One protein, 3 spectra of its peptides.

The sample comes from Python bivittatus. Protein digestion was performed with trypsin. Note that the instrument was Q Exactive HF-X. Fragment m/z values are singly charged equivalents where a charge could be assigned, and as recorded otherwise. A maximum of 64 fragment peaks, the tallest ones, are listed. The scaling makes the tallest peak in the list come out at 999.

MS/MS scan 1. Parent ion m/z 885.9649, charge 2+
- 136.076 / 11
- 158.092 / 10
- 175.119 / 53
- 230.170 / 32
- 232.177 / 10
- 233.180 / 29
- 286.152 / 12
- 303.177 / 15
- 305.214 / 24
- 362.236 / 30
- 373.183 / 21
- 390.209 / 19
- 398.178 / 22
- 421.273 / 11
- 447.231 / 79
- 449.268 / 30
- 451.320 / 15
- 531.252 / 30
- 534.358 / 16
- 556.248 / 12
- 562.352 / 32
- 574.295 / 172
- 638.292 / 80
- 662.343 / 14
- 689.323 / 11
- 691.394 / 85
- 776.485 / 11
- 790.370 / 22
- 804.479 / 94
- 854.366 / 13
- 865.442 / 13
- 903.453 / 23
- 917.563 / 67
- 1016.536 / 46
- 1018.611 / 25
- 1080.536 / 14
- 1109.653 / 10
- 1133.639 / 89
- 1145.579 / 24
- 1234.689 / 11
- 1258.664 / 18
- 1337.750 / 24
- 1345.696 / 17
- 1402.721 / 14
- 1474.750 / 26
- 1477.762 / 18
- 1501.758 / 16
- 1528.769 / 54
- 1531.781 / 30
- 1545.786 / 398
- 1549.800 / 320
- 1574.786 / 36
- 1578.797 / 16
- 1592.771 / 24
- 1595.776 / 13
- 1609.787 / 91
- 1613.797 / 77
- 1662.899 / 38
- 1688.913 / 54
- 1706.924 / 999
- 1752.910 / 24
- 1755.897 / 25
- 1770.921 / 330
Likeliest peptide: [TMTpro]-GSLELLTDTM[Oxidation]SQR 0.99
Annotation: 1770.921 [parent]; 574.295 [y5-CH4SO]; 804.479 [b5]; 1133.639 [b8]; 691.394 [b4]; 638.292 [y5]; 917.563 [b6]; 175.119 [y1]; 1016.536 [y9-CH4SO]; 562.352 [b3]; 362.236 [b1]; 449.268 [b2]; 1018.611 [b7]; 305.214 [intact tag]; 1145.579 [y10-CH4SO]; 903.453 [y8-CH4SO]; 790.370 [y7-CH4SO]; 373.183 [y3-NH3]; 390.209 [y3]; 1258.664 [y11-CH4SO]; 1345.696 [y12-CH4SO]; 1578.797 [b12-H2O]; 534.358 [a3]; 303.177 [y2]; 1080.536 [y9]; 854.366 [y7]; 286.152 [y2-NH3]; 421.273 [a2]; 689.323 [y6-CH4SO]; 1234.689 [b9]; 776.485 [a5]; 158.092 [y1-NH3]

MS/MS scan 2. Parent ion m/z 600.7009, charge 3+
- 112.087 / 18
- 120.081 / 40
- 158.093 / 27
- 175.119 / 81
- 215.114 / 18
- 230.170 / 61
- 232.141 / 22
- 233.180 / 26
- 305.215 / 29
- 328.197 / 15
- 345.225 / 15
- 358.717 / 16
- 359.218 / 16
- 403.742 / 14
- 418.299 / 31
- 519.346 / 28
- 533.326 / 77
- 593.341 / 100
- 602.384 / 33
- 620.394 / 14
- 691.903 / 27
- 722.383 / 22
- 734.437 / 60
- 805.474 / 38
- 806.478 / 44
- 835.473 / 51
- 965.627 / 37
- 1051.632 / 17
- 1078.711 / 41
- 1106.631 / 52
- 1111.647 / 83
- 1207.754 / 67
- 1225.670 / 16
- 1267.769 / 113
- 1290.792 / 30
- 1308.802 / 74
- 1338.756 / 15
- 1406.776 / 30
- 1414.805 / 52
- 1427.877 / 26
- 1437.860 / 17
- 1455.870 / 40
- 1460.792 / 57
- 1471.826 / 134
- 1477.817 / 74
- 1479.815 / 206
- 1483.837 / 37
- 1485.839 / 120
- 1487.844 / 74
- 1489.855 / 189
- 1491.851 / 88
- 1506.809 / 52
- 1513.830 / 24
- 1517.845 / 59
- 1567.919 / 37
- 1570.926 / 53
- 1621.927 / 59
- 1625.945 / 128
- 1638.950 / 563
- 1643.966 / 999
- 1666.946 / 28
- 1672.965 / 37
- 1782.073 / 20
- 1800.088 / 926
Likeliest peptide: [TMTpro]-LDK[TMTpro]LETFLGR 0.99
Annotation: 1800.088 [parent]; 1267.769 [y8]; 593.341 [y5]; 175.119 [y1]; 533.326 [b2]; 1308.802 [b6]; 1207.754 [b5]; 835.473 [y7]; 1078.711 [b4]; 120.081 [immonium F]; 1455.870 [b7]; 965.627 [b3]; 418.299 [b1]; 1290.792 [b6-H2O]; 305.215 [intact tag]; 158.093 [y1-NH3]; 691.903 [y9++]; 1427.877 [a7]; 232.141 [y2]; 722.383 [y6]; 112.087 [immonium R-NH3]; 215.114 [y2-NH3]; 1437.860 [b7-H2O]; 345.225 [y3]; 328.197 [y3-NH3]

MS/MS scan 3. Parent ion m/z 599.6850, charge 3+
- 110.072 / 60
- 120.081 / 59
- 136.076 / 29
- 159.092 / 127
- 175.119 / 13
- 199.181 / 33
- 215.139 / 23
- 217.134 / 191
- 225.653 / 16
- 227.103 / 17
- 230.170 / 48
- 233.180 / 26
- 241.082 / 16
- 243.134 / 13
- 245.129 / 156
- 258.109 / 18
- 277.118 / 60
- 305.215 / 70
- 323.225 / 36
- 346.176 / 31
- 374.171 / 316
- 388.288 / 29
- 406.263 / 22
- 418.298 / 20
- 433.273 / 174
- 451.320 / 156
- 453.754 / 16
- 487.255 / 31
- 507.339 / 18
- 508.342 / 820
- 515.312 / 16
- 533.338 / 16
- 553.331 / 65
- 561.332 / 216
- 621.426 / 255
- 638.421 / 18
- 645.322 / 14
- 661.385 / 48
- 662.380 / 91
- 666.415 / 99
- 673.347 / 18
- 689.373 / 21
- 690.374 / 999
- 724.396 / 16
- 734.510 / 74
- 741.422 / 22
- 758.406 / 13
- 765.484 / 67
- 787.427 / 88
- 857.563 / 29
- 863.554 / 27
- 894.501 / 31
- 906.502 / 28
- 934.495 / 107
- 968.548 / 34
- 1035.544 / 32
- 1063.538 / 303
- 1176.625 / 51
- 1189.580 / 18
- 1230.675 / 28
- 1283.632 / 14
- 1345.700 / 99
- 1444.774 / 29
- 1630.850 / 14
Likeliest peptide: [TMTpro]-QQEPFELLGK[TMTpro] 0.99
Annotation: 690.374 [b3]; 508.342 [y2]; 374.171 [internal EPF]; 1063.538 [b6]; 621.426 [y3]; 561.332 [b2]; 217.134 [internal PF-CO]; 433.273 [b1]; 245.129 [internal PF]; 451.320 [y1]; 934.495 [b5]; 662.380 [a3]; 787.427 [b4]; 734.510 [y4]; 305.215 [intact tag]; 277.118 [internal FE]; 120.081 [immonium F]; 1176.625 [b7]; 1035.544 [a6]; 487.255 [internal PFEL]; 906.502 [a5]; 863.554 [y5]; 215.139 [internal EL-CO]; 258.109 [internal QE]; 673.347 [b3-NH3]; 227.103 [internal EP]; 533.338 [a2]; 243.134 [internal EL]

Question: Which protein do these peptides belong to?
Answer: Supervillin isoform X1 (SVIL, A0A9F5IXR4).